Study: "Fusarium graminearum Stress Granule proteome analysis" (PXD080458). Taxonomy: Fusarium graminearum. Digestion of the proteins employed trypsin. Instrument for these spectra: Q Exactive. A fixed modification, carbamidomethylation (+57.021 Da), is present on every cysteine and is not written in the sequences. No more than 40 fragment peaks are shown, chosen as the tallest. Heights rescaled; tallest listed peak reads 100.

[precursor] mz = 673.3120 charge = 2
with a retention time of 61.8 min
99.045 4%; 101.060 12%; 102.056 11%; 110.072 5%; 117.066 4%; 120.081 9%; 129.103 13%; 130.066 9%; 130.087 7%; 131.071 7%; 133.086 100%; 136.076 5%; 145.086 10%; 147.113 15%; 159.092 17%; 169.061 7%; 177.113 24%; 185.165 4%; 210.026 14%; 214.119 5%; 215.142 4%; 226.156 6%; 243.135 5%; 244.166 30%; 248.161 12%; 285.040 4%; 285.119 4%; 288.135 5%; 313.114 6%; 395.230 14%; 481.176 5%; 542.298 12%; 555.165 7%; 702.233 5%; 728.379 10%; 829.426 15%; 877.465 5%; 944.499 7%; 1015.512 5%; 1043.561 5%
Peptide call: EGGSWTWFFTK (0.99)
Elemental formula: C66H84N14O17 | Error: -3.3 ppm | Explained intensity: 34% | Protein: L-type lectin-like domain-containing protein (FUG_LOCUS122116, A0A4U9F543) | Protein positions: 659-669 | Protein's organism: Gibberella zeae | Neutral mass: 1344.609 Da | Order not shown by the fragments: E1-S4
Peaks accounted for:
147.113 y1 +K
248.161 y2 +T
395.230 y3 +F
542.298 y4 +F
728.379 y5 +W
829.426 y6 +T
1015.512 y7 +W
129.103 y1-H2O
130.087 y1-NH3
169.061 b2-H2O
313.114 b4-H2O
102.056 a1
120.081 immonium F
159.092 immonium W